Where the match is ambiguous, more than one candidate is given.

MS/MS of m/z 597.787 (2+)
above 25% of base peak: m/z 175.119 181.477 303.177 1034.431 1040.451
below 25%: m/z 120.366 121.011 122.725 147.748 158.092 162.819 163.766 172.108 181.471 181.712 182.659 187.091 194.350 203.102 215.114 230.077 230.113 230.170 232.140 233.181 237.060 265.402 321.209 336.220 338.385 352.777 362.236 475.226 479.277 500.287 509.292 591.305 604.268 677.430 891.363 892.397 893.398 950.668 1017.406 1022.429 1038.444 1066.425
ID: [TMTpro]-GGGDEGDAGR
Confidence: 99%
Chemical formula: C40[13C]7H76N14[15N]2O20
Theoretical neutral mass: 1193.5597 Da
Bond coverage: 6 of 9
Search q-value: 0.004
From protein: FERM domain-containing protein 4A (Frmd4a, Q8BIE6)
Protein positions: 867-876
Annotated peaks: 158.092 [y1-NH3]; 175.119 [y1]; 215.114 [y2-NH3]; 230.077 [internal-GGD]; 232.140 [y2]; 303.177 [y3]; 362.236 [b1]; 475.226 [y5]; 591.305 [b4]; 604.268 [y6]; 892.397 [b7]

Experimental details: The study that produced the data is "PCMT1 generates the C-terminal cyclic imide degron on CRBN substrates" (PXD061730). The study's record names Homo sapiens and Mus musculus. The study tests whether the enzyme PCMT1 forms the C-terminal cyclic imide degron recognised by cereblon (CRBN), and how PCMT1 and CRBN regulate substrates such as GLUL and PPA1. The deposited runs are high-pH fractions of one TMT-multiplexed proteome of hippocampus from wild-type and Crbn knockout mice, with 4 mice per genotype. The peptides come from proteins digested with trypsin. Instrument: Orbitrap Eclipse (fragmentation by HCD).